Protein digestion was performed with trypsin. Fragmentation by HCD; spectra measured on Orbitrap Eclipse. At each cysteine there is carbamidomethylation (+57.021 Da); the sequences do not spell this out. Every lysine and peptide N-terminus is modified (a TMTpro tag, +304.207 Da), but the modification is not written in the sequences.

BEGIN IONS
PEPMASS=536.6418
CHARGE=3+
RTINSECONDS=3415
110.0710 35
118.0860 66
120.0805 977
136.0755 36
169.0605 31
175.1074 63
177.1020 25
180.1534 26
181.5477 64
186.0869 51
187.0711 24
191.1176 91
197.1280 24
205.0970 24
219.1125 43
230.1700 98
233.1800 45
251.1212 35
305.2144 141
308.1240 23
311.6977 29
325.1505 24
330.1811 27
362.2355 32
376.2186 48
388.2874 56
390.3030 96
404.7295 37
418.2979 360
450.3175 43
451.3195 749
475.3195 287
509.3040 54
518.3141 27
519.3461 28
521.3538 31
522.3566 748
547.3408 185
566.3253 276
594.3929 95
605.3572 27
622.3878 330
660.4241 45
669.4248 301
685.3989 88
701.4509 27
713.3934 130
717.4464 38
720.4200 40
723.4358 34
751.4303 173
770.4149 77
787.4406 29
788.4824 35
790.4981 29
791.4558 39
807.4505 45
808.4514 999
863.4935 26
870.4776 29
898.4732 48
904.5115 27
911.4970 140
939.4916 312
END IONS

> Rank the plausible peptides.
1) IGFEGMFAK (prob. 0.99)

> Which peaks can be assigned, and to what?
120.0805 = imm(F), 169.0605 = int EG-H2O, 177.1020 = int GF-CO, 187.0711 = int EG, 191.1176 = int FA-CO, 205.0970 = int GF, 219.1125 = int FA, 305.2144 = cleaved tag, 390.3030 = a1, 418.2979 = b1, 451.3195 = y1, 475.3195 = b2, 522.3566 = y2, 594.3929 = a3, 622.3878 = b3, 669.4248 = y3, 723.4358 = a4, 751.4303 = b4, 808.4514 = b5, 911.4970 = a6, 939.4916 = b6